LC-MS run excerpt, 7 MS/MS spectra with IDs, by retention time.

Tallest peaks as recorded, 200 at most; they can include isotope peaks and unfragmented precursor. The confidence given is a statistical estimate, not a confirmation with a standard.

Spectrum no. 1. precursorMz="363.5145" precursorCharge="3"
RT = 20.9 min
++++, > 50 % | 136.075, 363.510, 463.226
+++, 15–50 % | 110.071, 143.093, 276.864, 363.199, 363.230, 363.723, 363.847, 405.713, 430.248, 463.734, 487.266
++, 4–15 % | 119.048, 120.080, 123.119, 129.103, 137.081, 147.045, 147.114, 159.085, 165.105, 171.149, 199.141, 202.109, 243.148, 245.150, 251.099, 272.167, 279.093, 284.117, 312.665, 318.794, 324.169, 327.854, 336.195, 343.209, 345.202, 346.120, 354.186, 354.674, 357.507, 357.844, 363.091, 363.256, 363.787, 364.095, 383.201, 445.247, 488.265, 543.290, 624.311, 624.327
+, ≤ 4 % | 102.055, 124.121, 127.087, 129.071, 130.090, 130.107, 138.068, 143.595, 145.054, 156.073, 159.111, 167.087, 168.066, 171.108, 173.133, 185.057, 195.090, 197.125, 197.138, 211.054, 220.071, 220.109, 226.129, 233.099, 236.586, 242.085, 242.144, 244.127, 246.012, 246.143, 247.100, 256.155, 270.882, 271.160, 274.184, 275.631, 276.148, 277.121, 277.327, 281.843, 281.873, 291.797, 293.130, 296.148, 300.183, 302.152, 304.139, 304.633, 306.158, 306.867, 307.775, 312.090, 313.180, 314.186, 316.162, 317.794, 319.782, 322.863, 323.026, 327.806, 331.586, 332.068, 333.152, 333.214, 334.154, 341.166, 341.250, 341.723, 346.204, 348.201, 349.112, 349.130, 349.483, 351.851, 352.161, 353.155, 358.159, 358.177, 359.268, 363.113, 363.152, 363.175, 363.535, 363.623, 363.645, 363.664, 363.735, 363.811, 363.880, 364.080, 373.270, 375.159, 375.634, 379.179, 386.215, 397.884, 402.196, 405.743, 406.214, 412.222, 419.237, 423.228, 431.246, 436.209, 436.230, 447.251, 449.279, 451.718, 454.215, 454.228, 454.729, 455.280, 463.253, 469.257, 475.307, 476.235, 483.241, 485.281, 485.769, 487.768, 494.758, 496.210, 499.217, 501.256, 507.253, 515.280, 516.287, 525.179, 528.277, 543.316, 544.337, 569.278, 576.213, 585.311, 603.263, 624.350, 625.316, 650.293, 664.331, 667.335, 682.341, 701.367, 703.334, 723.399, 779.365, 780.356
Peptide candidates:
- YDSVHGPWK, probability 0.99
Elemental formula: C51H69N13O14 | Measured neutral mass: 1087.522 Da
Peak labels: 147.11 -> y1 | 430.25 -> y3 | 487.27 -> y4 | 624.33 -> y5 | 312.67 -> y5++ | 723.40 -> y6 | 405.71 -> y7++ | 463.23 -> y8++ | 279.09 -> b2 | 129.10 -> y1-H2O | 316.16 -> y2-NH3 | 469.26 -> y4-H2O | 454.23 -> y8-H2O++ | 251.10 -> a2 | 357.51 -> parent-H2O+++ | 363.51 -> parent+++ | 110.07 -> imm. H | 136.08 -> imm. Y | 130.11 -> y1-H2O isotope | 406.21 -> y7++ isotope | 454.73 -> y8-H2O++ isotope | 488.27 -> y4 isotope

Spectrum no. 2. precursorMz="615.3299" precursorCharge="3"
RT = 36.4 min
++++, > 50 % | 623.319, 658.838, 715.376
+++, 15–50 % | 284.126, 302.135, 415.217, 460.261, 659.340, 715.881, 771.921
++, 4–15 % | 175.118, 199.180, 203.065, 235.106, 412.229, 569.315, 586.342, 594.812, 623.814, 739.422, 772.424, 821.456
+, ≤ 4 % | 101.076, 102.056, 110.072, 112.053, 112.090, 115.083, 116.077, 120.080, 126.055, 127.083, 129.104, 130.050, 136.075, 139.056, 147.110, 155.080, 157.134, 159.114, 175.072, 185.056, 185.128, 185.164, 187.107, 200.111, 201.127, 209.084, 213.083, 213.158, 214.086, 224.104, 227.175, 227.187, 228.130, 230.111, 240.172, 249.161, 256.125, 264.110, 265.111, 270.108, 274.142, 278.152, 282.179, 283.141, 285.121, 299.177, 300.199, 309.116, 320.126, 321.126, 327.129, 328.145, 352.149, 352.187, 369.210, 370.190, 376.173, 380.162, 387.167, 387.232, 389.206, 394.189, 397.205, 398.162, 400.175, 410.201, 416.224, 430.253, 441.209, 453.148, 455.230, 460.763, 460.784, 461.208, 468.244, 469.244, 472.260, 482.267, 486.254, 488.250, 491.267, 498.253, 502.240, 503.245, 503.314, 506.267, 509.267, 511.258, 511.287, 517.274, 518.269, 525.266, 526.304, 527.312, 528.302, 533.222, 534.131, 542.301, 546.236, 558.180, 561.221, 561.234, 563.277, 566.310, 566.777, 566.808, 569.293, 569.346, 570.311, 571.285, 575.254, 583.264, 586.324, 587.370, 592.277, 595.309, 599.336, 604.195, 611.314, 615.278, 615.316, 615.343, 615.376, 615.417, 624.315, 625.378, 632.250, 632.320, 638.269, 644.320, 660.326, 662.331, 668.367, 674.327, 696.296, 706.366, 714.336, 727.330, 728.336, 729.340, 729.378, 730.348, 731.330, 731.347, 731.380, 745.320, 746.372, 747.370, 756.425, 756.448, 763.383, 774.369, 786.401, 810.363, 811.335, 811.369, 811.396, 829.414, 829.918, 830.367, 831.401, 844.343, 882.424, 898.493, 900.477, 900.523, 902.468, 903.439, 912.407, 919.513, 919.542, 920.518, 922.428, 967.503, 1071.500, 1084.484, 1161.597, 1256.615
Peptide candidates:
- DSVILAGGPDYAVPTGRR, probability 0.99
Elemental formula: C80H130N24O26 | Measured neutral mass: 1842.968 Da
Peak labels: 175.12 -> y1 | 586.34 -> y5 | 756.45 -> y7 | 919.51 -> y8 | 460.26 -> y8++ | 594.81 -> y11++ | 623.32 -> y12++ | 658.84 -> y13++ | 715.38 -> y14++ | 771.92 -> y15++ | 821.46 -> y16++ | 203.07 -> b2 | 302.14 -> b3 | 415.22 -> b4 | 528.30 -> b5 | 599.34 -> b6 | 472.26 -> y4-NH3 | 569.32 -> y5-NH3 | 739.42 -> y7-NH3 | 902.47 -> y8-NH3 | 509.27 -> y9-NH3++ | 706.37 -> y14-H2O++ | 185.06 -> b2-H2O | 284.13 -> b3-H2O | 397.21 -> b4-H2O | 175.07 -> a2 | 274.14 -> a3 | 155.08 -> internal-GP | 157.13 -> internal-LA-CO | 159.11 -> internal-SV-CO | 185.13 -> internal-LA | 185.16 -> internal-VI-CO | 187.11 -> internal-SV | 199.18 -> internal-IL-CO | 213.16 -> internal-VI | 227.18 -> internal-IL | 235.11 -> internal-YA | 270.11 -> internal-GPD | 283.14 -> internal-AGGP | 327.13 -> internal-GGPD | 369.21 -> internal-AVPT | 412.23 -> internal-PTGR | 136.08 -> imm. Y | 416.22 -> b4 isotope | 460.76 -> y8++ isotope | 595.31 -> y11++ isotope | 659.34 -> y13++ isotope | 715.88 -> y14++ isotope | 772.42 -> y15++ isotope | 920.52 -> y8 isotope

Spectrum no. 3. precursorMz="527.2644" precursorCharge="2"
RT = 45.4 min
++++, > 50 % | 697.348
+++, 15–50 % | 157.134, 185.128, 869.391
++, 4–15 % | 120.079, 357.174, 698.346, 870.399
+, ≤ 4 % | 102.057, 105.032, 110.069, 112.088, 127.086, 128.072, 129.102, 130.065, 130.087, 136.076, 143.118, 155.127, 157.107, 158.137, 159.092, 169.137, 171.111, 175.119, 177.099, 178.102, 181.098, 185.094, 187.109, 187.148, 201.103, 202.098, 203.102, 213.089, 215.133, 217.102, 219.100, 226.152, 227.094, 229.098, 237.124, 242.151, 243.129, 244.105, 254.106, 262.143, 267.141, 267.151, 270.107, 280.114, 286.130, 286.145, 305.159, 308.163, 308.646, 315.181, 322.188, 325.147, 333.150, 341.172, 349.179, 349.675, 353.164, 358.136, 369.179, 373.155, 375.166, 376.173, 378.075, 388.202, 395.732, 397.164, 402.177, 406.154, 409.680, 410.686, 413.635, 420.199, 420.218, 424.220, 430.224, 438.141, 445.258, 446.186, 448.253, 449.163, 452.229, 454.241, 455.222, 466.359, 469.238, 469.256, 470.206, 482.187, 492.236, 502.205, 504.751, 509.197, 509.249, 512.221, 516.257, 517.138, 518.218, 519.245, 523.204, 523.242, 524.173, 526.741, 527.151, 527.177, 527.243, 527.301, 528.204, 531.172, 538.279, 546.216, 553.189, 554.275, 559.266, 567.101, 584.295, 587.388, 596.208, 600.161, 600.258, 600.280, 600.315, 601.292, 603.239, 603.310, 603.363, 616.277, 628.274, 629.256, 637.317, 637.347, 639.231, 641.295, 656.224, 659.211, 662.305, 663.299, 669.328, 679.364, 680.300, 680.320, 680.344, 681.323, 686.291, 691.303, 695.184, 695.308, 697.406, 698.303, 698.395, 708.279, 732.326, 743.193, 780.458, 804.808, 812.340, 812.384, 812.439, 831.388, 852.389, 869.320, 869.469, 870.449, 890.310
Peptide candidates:
- AIGDPMFFR, probability 0.99
Elemental formula: C49H72N12O12S | Measured neutral mass: 1052.514 Da
Peak labels: 175.12 -> y1 | 322.19 -> y2 | 469.26 -> y3 | 697.35 -> y5 | 349.18 -> y5++ | 812.38 -> y6 | 869.39 -> y7 | 185.13 -> b2 | 242.15 -> b3 | 357.17 -> b4 | 157.11 -> y1-H2O | 305.16 -> y2-NH3 | 452.23 -> y3-NH3 | 680.32 -> y5-NH3 | 157.13 -> a2 | 143.12 -> internal-IG-CO | 171.11 -> internal-IG | 213.09 -> internal-DP | 270.11 -> internal-GDP | 112.09 -> imm. R-NH3 | 120.08 -> imm. F | 158.14 -> a2 isotope | 681.32 -> y5-NH3 isotope | 698.35 -> y5 isotope | 870.40 -> y7 isotope

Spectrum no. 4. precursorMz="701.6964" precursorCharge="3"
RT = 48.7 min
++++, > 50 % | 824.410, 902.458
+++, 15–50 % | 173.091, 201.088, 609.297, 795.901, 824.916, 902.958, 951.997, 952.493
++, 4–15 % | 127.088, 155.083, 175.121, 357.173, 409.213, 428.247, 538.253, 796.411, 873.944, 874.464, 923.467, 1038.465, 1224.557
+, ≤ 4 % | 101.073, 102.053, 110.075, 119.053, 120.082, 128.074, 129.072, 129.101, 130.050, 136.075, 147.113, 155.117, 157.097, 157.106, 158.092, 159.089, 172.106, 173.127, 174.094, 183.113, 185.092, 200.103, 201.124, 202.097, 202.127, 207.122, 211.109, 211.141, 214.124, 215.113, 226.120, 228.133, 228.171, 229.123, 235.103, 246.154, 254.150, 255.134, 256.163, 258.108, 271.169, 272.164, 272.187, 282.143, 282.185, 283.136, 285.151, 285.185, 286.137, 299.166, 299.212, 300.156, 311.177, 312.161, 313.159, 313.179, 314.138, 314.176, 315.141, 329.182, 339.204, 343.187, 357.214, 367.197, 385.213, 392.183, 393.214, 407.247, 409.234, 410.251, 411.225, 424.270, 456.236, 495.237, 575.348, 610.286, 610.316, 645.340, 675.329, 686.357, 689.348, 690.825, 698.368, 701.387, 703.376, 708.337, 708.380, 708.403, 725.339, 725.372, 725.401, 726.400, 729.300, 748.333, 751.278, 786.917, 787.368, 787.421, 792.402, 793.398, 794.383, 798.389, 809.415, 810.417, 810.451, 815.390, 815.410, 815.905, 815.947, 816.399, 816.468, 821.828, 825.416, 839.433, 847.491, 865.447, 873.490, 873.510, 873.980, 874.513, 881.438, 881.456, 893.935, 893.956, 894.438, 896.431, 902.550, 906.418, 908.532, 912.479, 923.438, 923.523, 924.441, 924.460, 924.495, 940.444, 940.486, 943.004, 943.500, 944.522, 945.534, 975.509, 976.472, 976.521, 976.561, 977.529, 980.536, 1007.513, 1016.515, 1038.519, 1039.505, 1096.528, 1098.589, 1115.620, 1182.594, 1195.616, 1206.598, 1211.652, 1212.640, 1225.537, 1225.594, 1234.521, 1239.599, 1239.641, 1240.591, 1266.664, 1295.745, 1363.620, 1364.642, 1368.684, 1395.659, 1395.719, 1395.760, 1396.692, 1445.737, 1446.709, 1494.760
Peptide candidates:
- AEVGVGPIRWDNTVAEYAR, probability 0.99
Elemental formula: C93H143N27O29 | Measured neutral mass: 2102.067 Da
Peak labels: 175.12 -> y1 | 246.15 -> y2 | 409.21 -> y3 | 538.25 -> y4 | 609.30 -> y5 | 708.38 -> y6 | 809.42 -> y7 | 923.47 -> y8 | 1038.47 -> y9 | 1224.56 -> y10 | 690.83 -> y11++ | 795.90 -> y13++ | 824.41 -> y14++ | 873.94 -> y15++ | 902.46 -> y16++ | 952.00 -> y17++ | 1016.52 -> y18++ | 201.09 -> b2 | 300.16 -> b3 | 357.17 -> b4 | 456.24 -> b5 | 610.32 -> b7 | 1395.72 -> b13 | 1494.76 -> b14 | 157.11 -> y1-H2O | 158.09 -> y1-NH3 | 392.18 -> y3-NH3 | 906.42 -> y8-NH3 | 1363.62 -> y11-NH3 | 815.41 -> y14-H2O++ | 815.91 -> y14-NH3++ | 865.45 -> y15-NH3++ | 893.96 -> y16-NH3++ | 943.00 -> y17-H2O++ | 943.50 -> y17-NH3++ | 1007.51 -> y18-H2O++ | 282.14 -> b3-H2O | 689.35 -> b13-H2O++ | 173.09 -> a2 | 272.16 -> a3 | 329.18 -> a4 | 428.25 -> a5 | 129.10 -> internal-VG-CO | 155.08 -> internal-GP | 157.10 -> internal-VG | 173.13 -> internal-TV-CO | 183.11 -> internal-TV-H2O | 201.12 -> internal-TV | 211.14 -> internal-PI | 254.15 -> internal-VGP | 256.16 -> internal-VGV | 286.14 -> internal-EVG | 343.19 -> internal-RW | 102.05 -> imm. E | 136.08 -> imm. Y | 159.09 -> imm. W | 174.09 -> a2 isotope | 810.42 -> y7 isotope | 816.40 -> y14-NH3++ isotope | 824.92 -> y14++ isotope | 825.42 -> y14++ 2nd isotope | 902.96 -> y16++ isotope | 952.49 -> y17++ isotope

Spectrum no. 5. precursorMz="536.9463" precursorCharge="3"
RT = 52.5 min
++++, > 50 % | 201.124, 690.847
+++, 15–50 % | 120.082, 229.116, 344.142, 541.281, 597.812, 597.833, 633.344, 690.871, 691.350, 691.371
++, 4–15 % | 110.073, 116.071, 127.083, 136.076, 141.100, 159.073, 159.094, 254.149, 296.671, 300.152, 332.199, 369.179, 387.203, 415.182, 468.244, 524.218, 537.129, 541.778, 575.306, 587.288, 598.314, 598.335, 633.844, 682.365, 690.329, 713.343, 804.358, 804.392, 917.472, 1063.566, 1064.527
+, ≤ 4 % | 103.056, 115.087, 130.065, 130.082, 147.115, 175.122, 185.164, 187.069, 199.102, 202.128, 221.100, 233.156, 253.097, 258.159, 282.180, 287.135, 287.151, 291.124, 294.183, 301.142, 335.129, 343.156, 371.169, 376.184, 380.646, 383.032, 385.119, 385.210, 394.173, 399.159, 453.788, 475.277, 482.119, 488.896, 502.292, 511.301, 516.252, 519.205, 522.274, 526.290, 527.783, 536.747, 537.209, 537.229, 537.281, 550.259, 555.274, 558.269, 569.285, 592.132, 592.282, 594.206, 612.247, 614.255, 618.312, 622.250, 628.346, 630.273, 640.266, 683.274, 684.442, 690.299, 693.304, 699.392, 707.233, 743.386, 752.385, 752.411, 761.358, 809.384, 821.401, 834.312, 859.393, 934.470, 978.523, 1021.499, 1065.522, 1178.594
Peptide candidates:
- DLDAIFLNDNRFR, probability 0.99
Elemental formula: C71H109N21O22 | Measured neutral mass: 1607.817 Da
Peak labels: 175.12 -> y1 | 296.67 -> y4++ | 821.40 -> y6 | 934.47 -> y7 | 541.28 -> y8++ | 597.83 -> y9++ | 633.34 -> y10++ | 690.85 -> y11++ | 229.12 -> b2 | 344.14 -> b3 | 415.18 -> b4 | 575.31 -> y4-NH3 | 690.33 -> y5-NH3 | 917.47 -> y7-NH3 | 1064.53 -> y8-NH3 | 201.12 -> a2 | 187.07 -> internal-DA | 332.20 -> internal-AIF | 120.08 -> imm. F | 202.13 -> a2 isotope | 541.78 -> y8++ isotope | 598.34 -> y9++ isotope | 633.84 -> y10++ isotope | 691.35 -> y11++ isotope | 1065.52 -> y8-NH3 isotope

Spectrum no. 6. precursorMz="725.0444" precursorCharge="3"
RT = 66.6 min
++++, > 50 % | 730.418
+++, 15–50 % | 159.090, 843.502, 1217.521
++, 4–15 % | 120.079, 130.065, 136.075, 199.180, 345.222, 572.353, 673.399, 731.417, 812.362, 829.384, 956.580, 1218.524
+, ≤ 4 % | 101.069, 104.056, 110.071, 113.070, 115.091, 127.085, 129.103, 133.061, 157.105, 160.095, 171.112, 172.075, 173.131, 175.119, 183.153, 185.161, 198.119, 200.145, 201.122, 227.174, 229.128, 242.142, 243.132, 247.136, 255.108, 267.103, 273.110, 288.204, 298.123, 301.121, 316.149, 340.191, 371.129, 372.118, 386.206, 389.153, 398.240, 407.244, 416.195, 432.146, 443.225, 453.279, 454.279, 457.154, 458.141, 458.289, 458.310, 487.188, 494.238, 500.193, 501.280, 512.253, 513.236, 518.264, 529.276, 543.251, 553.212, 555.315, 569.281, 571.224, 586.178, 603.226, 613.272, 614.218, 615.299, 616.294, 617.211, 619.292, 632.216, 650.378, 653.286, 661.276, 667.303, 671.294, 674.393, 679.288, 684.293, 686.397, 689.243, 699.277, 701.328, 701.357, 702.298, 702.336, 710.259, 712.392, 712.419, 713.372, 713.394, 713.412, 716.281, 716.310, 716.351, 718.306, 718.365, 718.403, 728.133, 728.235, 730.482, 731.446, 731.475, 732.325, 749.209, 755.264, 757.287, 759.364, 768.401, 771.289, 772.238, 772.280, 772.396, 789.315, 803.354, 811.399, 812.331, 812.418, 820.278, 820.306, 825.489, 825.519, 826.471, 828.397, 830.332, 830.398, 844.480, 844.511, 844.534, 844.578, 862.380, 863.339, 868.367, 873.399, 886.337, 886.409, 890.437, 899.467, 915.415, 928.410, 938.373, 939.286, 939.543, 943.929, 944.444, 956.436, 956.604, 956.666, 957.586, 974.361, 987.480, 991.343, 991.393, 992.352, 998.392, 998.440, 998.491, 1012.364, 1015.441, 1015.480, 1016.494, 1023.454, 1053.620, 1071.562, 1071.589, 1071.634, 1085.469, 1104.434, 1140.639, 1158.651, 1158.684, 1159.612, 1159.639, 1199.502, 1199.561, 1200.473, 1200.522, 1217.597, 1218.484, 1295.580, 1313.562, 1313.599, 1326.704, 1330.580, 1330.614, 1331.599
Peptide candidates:
- IIGNMGDQWSDLLGTNIGLR, probability 0.99
Elemental formula: C94H153N27O30S | Measured neutral mass: 2172.111 Da
Peak labels: 175.12 -> y1 | 288.20 -> y2 | 345.22 -> y3 | 458.31 -> y4 | 572.35 -> y5 | 673.40 -> y6 | 730.42 -> y7 | 843.50 -> y8 | 956.58 -> y9 | 1071.63 -> y10 | 1158.65 -> y11 | 227.17 -> b2 | 398.24 -> b4 | 529.28 -> b5 | 701.33 -> b7 | 829.38 -> b8 | 1015.48 -> b9 | 1217.52 -> b11 | 1330.61 -> b12 | 555.32 -> y5-NH3 | 712.42 -> y7-H2O | 825.49 -> y8-H2O | 826.47 -> y8-NH3 | 939.54 -> y9-NH3 | 1053.62 -> y10-H2O | 1140.64 -> y11-H2O | 1326.70 -> y12-H2O | 512.25 -> b5-NH3 | 569.28 -> b6-NH3 | 684.29 -> b7-NH3 | 812.36 -> b8-NH3 | 998.44 -> b9-NH3 | 1085.47 -> b10-NH3 | 1199.50 -> b11-H2O | 1200.52 -> b11-NH3 | 1313.60 -> b12-NH3 | 199.18 -> a2 | 171.11 -> internal-IG | 316.15 -> internal-SDL | 386.21 -> internal-LGTN | 416.20 -> internal-IGNM | 159.09 -> imm. W | 160.10 -> imm. W isotope | 702.34 -> b7 isotope | 731.42 -> y7 isotope | 844.51 -> y8 isotope | 957.59 -> y9 isotope | 1218.52 -> b11 isotope

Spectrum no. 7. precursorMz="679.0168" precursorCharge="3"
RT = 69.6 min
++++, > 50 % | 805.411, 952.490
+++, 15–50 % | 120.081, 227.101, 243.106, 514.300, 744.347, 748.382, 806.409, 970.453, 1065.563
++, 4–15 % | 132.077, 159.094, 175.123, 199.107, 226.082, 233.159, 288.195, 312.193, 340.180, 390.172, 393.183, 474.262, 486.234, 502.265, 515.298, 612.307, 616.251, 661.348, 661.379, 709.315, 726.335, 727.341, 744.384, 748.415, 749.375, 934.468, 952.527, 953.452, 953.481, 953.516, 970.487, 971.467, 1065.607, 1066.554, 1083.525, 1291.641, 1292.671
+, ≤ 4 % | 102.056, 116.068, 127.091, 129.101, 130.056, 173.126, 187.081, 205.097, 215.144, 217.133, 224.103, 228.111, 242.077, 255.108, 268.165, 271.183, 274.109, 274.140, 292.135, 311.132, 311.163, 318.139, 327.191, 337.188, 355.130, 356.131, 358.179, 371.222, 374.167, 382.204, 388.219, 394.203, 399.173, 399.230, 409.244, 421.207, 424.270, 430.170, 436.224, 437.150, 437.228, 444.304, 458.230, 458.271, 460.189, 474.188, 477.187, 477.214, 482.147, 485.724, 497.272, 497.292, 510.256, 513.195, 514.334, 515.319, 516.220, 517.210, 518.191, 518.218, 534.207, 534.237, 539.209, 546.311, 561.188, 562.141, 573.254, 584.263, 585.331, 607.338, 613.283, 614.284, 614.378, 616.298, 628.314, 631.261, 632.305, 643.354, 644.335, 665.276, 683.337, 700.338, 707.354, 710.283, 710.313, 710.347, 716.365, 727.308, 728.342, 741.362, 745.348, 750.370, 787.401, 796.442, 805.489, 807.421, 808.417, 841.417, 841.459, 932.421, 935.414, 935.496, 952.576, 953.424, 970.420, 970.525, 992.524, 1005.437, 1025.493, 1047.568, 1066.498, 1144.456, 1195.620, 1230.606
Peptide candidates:
- NQFSGPLPEIFGSFPELR, probability 0.90
Elemental formula: C95H139N23O27 | Measured neutral mass: 2034.029 Da
Peak labels: 288.20 -> y2 | 514.30 -> y4 | 661.38 -> y5 | 748.38 -> y6 | 805.41 -> y7 | 952.49 -> y8 | 1065.56 -> y9 | 1291.64 -> y11 | 243.11 -> b2 | 390.17 -> b3 | 477.21 -> b4 | 744.35 -> b7 | 841.42 -> b8 | 970.45 -> b9 | 1083.53 -> b10 | 1230.61 -> b11 | 399.23 -> y3-H2O | 497.27 -> y4-NH3 | 643.35 -> y5-H2O | 644.34 -> y5-NH3 | 787.40 -> y7-H2O | 394.20 -> y7-H2O++ | 934.47 -> y8-H2O | 1047.57 -> y9-H2O | 226.08 -> b2-NH3 | 516.22 -> b5-H2O | 613.28 -> b6-H2O | 953.45 -> b9-NH3 | 1066.50 -> b10-NH3 | 716.37 -> a7 | 199.11 -> internal-PE-CO | 205.10 -> internal-FG | 227.10 -> internal-PE | 268.17 -> internal-GPL | 374.17 -> internal-FPE | 120.08 -> imm. F | 614.28 -> b6-H2O isotope | 745.35 -> b7 isotope | 806.41 -> y7 isotope

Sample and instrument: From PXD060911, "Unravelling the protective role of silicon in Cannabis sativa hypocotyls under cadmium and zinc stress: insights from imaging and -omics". Sample origin: Cannabis sativa. Conditions of this sample: material: hypocotyl; treatment: cadmium + silicon. enzyme=trypsin. Fragment spectra were generated by CID and measured on TripleTOF 6600.